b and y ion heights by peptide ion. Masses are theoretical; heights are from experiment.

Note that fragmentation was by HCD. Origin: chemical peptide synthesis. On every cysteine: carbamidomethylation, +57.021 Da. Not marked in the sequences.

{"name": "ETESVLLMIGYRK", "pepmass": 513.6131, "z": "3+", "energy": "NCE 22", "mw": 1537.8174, "ions": {"147.113": [5, "y1"], "231.098": [34, "b2"], "262.153": [13, "y4^2+"], "303.214": [2, "y2"], "318.695": [22, "y5^2+"], "360.140": [2, "b3"], "384.215": [104, "y6^2+"], "440.757": [184, "y7^2+"], "466.277": [6, "y3"], "497.299": [847, "y8^2+"], "523.299": [63, "y4"], "546.834": [392, "y9^2+"], "590.350": [999, "y10^2+"], "636.383": [42, "y5"], "654.871": [540, "y11^2+"], "659.325": [6, "b6"], "705.395": [48, "y12^2+"], "767.423": [38, "y6"], "772.409": [5, "b7"], "880.507": [11, "y7"], "903.449": [3, "b8"], "993.591": [5, "y8"]}}

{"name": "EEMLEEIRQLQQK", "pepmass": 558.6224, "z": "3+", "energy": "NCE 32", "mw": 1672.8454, "ions": {"147.113": [90, "y1"], "259.092": [131, "b2"], "275.171": [66, "y2"], "390.133": [8, "b3"], "400.741": [45, "y6^2+"], "403.230": [27, "y3"], "457.283": [173, "y7^2+"], "503.217": [7, "b4"], "516.314": [9, "y4"], "521.804": [308, "y8^2+"], "586.325": [999, "y9^2+"], "642.867": [884, "y10^2+"], "644.373": [28, "y5"], "708.387": [539, "y11^2+"], "772.909": [50, "y12^2+"], "800.474": [41, "y6"], "913.558": [29, "y7"], "1042.600": [32, "y8"], "1171.643": [23, "y9"]}}

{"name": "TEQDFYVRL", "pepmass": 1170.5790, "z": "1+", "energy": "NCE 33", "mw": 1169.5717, "ions": {"231.098": [36, "b2"], "288.203": [46, "y2"], "359.156": [49, "b3"], "387.271": [38, "y3"], "474.183": [175, "b4"], "550.335": [51, "y4"], "621.251": [123, "b5"], "697.403": [999, "y5"], "784.315": [85, "b6"], "812.430": [50, "y6"], "883.383": [32, "b7"], "940.489": [277, "y7"], "1039.484": [126, "b8"], "1069.531": [22, "y8"]}}

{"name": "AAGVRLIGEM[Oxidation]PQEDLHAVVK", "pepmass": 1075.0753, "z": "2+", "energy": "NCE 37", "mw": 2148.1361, "ions": {"147.113": [490, "y1"], "246.181": [381, "y2"], "345.250": [399, "y3"], "416.287": [858, "y4"], "455.272": [413, "b5"], "681.441": [823, "b7"], "798.906": [425, "b15^2+"], "902.954": [985, "b17^2+"], "952.488": [460, "b18^2+"], "1014.540": [999, "b10"], "1135.611": [427, "y10"], "1483.721": [798, "b14"], "1596.805": [861, "b15"]}}

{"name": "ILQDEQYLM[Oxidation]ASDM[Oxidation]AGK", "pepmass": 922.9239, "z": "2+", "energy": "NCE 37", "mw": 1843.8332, "ions": {"147.113": [427, "y1"], "204.134": [798, "y2"], "227.175": [979, "b2"], "275.171": [809, "y3"], "422.207": [784, "y4"], "537.234": [425, "y5"], "624.266": [885, "y6"], "695.303": [999, "y7"], "842.338": [461, "y8"], "890.425": [205, "b7"], "955.422": [334, "y9"], "1118.486": [388, "y10"]}}